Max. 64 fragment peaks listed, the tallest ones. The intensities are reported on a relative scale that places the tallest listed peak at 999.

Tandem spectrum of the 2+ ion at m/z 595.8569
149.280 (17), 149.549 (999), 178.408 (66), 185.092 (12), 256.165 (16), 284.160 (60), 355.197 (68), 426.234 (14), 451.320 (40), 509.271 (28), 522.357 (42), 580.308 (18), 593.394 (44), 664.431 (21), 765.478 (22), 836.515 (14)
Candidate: [Acetyl]-AAVAATAAAK[TMTpro]
Conf.: firm, 99%
Other contenders: none
Modifications: acetylation on the N-terminus and a TMTpro tag on K10
Calculated mass: 1189.6991 Da
Matched intensity: 27%
Protein's organism: Homo sapiens
Precursor neutral mass: 1189.699 Da
Residues the ladder does not order: A1-A2
Explained peaks: b2+ (185.092), a3+ (256.165), b3+ (284.160), b4+ (355.197), b5+ (426.234), y1+ (451.320), b6-H2O+ (509.271), y2+ (522.357), b7-H2O+ (580.308), y3+ (593.394), y4+ (664.431), y5+ (765.478), y6+ (836.515)

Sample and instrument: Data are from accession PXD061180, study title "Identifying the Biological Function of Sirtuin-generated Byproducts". The biological material was derived from Homo sapiens. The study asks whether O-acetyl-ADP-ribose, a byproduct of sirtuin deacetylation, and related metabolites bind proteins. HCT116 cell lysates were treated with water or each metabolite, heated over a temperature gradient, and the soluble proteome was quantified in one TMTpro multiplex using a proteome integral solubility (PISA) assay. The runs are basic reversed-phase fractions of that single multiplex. The sample: strain: HCT116; material: cell lysate; extract: soluble fraction after 48-58 °C heat gradient; multiplexed treatments: water control, O-acetyl-ADP-ribose, ADP-ribose, nicotinamide, NAD, AMP (1 mM each). Proteins were cut into peptides with trypsin. The mass spectrometer used was Orbitrap Fusion Lumos, with HCD as the fragmentation method.